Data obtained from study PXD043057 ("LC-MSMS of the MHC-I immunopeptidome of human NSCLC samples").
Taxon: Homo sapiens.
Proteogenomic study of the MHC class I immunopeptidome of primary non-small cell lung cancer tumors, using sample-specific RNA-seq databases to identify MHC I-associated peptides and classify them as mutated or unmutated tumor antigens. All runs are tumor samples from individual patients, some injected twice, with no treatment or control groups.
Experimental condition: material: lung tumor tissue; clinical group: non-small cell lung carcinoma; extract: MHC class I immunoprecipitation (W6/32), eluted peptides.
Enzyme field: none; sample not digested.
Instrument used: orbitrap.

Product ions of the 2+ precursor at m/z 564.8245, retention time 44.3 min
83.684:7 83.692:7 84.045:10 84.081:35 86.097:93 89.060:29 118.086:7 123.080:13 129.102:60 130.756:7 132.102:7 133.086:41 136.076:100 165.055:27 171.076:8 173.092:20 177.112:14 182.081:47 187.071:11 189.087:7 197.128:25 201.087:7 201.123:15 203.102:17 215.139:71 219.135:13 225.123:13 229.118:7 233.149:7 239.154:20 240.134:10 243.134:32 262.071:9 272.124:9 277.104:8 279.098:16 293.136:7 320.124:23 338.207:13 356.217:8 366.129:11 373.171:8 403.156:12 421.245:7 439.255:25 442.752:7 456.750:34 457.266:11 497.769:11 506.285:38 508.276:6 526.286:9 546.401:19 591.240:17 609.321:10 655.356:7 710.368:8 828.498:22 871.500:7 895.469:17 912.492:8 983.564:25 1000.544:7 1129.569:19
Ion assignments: 118.086 y1 +V | 871.500 y7 | 1000.544 y8 +E | 912.492 b7 | 456.750 b7^2+ | 506.285 b8^2+ +V | 240.134 b2-H2O | 895.469 b7-NH3 | 497.769 b8-NH3^2+ | 84.045 immonium E-H2O | 84.081 immonium K-NH3 | 86.097 immonium L/I
Proposed peptide: KEKFLHEVV (95%)
Intensity explained: 23%
Cleavages seen: 4 of 8
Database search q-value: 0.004
Protein match: Ski oncogene (SKI, P12755)
Protein positions: 559-567
Residues the ladder does not order: K3-E7